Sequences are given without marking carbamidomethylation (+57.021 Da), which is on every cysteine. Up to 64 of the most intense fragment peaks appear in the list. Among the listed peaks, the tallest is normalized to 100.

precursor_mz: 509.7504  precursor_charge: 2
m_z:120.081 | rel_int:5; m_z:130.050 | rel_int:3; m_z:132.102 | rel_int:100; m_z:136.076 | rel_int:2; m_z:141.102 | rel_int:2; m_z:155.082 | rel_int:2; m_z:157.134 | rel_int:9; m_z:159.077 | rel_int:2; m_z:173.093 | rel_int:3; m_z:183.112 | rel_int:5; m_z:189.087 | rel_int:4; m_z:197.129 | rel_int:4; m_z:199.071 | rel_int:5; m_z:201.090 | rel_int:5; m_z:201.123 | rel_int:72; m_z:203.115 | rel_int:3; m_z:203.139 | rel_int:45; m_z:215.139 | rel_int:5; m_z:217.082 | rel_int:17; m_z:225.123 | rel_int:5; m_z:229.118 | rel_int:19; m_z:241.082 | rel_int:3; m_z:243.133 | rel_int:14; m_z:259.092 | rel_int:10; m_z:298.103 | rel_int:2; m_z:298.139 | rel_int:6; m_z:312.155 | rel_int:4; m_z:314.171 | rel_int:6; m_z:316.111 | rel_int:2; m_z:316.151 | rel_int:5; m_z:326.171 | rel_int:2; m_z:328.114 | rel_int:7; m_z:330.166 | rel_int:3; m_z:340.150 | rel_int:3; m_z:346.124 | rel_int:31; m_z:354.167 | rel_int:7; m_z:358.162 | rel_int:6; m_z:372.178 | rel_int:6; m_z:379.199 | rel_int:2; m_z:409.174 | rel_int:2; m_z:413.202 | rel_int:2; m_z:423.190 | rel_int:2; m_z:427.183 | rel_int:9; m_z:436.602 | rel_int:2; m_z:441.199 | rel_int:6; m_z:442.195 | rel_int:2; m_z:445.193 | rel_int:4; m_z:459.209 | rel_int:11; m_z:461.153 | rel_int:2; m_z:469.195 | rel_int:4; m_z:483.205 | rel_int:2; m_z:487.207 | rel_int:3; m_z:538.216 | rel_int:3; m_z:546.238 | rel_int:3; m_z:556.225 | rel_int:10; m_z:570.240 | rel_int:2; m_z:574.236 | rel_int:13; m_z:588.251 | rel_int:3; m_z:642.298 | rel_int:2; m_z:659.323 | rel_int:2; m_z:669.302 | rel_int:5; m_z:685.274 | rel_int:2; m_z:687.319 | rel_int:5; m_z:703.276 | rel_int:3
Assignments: y1 132.102 | int(SE-CO) 189.087 | int(SE-H2O) 199.071 | a2 201.123 | y2 203.139 | int(EL-CO) 215.139 | int(SE) 217.082 | int(EL-H2O) 225.123 | b2 229.118 | int(EE-H2O) 241.082 | int(EL) 243.133 | int(EE) 259.092 | b3-H2O 298.139 | int(LSE-H2O) 312.155 | y3-H2O 314.171 | b3 316.151 | int(SEE-H2O) 328.114 | int(LSE) 330.166 | int(SEE) 346.124 | int(EEL-H2O) 354.167 | int(EEL) 372.178 | b4-H2O 427.183 | b4 445.193 | int(LSEE) 459.209 | a5 546.238 | b5-H2O 556.225 | b5 574.236 | a6 659.323 | b6 687.319
Suggested sequence: DLSEELEAL
Est. probability: 99%
Close rivals: none close
Calculated mass: 1017.4866 Da | Bonds covered: 7 of 8 | Species: Homo sapiens | Specificity: one end was not made by the enzyme

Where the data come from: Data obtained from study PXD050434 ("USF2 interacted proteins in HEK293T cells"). The biological material was derived from Homo sapiens. Recorded for this sample: strain: HEK293T; material: cells; genotype: overexpression of GFP-USF2; treatment: GFP-Trap pull-down (bait GFP-USF2); extract: GFP-Trap eluate. For digestion, trypsin was used. Run on Orbitrap Exploris 240, fragmented with HCD.